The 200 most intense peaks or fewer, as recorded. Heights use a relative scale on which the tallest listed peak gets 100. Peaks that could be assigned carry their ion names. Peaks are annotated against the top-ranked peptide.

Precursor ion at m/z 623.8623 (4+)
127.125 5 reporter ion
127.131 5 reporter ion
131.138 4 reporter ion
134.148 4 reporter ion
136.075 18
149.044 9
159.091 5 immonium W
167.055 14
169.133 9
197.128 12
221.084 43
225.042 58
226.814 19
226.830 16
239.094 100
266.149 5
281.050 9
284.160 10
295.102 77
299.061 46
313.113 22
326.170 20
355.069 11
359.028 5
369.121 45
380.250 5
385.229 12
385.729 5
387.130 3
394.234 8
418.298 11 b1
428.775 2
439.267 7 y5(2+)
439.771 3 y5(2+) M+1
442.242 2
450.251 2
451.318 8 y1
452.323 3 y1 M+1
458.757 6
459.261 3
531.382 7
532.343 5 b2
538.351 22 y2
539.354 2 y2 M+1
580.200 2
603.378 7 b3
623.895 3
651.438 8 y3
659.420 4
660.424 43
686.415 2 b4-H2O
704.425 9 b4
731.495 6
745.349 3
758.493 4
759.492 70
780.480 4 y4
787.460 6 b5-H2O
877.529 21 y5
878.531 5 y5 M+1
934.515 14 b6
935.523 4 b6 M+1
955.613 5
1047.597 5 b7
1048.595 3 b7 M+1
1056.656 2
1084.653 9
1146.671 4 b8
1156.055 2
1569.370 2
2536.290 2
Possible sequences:
1. [TMTpro]-LNATTELVPVSWPEISK[TMTpro] | 0.99
Molecular formula: C102[13C]14H188N22[15N]4O33
Share of listed intensity explained: 19%
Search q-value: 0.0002
Protein match: Glycine dehydrogenase (decarboxylating) (gcvP, Q6MPZ6)
Residues: 513-529
Taxon: Bdellovibrio bacteriovorus
Observed mass: 2491.420 Da
Stretches of unproven order: T5-E6, P9-W12

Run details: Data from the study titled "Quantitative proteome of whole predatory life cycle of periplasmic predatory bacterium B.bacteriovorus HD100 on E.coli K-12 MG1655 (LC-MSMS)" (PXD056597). Organism(s): Bdellovibrio bacteriovorus HD100. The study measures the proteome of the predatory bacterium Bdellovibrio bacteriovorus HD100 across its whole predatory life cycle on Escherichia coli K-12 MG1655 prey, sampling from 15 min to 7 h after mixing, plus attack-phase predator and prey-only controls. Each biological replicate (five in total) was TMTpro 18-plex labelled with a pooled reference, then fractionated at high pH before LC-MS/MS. Proteolytic enzyme: trypsin. Spectra from Orbitrap Fusion Lumos.